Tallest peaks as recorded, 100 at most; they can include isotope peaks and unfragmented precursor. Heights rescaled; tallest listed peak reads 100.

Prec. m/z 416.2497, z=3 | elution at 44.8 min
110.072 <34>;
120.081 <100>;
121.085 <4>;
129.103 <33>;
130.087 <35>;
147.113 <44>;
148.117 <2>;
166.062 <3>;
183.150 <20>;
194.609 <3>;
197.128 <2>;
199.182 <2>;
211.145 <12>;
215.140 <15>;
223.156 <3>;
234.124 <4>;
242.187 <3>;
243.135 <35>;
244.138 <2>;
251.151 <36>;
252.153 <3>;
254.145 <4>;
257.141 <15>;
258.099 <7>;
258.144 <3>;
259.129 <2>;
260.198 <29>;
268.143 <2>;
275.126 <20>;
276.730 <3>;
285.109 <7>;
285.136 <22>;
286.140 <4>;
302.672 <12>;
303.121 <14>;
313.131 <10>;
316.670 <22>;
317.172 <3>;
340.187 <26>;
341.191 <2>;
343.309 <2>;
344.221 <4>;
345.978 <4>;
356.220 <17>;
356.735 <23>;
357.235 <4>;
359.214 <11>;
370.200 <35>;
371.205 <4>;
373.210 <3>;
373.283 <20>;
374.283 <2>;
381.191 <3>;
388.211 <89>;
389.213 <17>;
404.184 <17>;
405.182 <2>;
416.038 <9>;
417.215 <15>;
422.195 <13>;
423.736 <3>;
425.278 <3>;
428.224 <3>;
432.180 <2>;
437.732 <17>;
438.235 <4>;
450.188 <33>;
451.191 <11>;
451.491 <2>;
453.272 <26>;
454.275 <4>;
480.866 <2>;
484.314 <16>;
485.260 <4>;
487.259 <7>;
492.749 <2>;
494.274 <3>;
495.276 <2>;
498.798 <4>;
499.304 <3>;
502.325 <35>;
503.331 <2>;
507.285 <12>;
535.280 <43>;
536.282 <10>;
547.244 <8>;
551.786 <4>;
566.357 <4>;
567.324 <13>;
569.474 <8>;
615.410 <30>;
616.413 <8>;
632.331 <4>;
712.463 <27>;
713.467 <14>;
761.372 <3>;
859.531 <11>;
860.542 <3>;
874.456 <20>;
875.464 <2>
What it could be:
1. LHHFPLELLK (99%)
Modifications: none | Formula: C61H95N15O13 | Precursor mass error: +3.1 ppm | Bond coverage: 9 of 9
Assignments: immonium H at 110.072, immonium F at 120.081, immonium F M+1 at 121.085, y1-H2O at 129.103, y1-NH3 at 130.087, y1 at 147.113, y1 M+1 at 148.117, int(PL-CO) at 183.150, b3^2 at 194.609, int(PL) at 211.145, int(LE-CO) at 215.140, a2 at 223.156, y2-H2O at 242.187, int(LE) at 243.135, int(LE) M+1 at 244.138, b2 at 251.151, b2 M+1 at 252.153, int(HF-CO) at 257.141, int(HF-CO) M+1 at 258.144, y2 at 260.198, b4^2 at 268.143, int(HH) at 275.126, int(HF) at 285.136, int(HF) M+1 at 286.140, b5^2 at 316.670, b5^2 M+1 at 317.172, int(PLE) at 340.187, int(PLE) M+1 at 341.191, int(LEL) at 356.220, y6^2 at 356.735, y6^2 M+1 at 357.235, b3-H2O at 370.200, b3-H2O M+1 at 371.205, b6^2 at 373.210, y3 at 373.283, y3 M+1 at 374.283, b3 at 388.211, b3 M+1 at 389.213, int(HHF) at 422.195, b7^2 at 437.732, b7^2 M+1 at 438.235, int(PLEL) at 453.272, int(PLEL) M+1 at 454.275, y4-H2O at 484.314, int(FPLE) at 487.259, b8^2 at 494.274, int(HFPL) at 495.276, y8^2 at 498.798, y8^2 M+1 at 499.304, y4 at 502.325, y4 M+1 at 503.331, a4 at 507.285, b4 at 535.280, b4 M+1 at 536.282, int(PLELL) at 566.357, y9^2 at 567.324, y5 at 615.410, y5 M+1 at 616.413, b5 at 632.331, y6 at 712.463, y6 M+1 at 713.467, y7 at 859.531, y7 M+1 at 860.542, b7 at 874.456, b7 M+1 at 875.464

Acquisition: Sample origin: Homo sapiens. How were the ions fragmented? By HCD.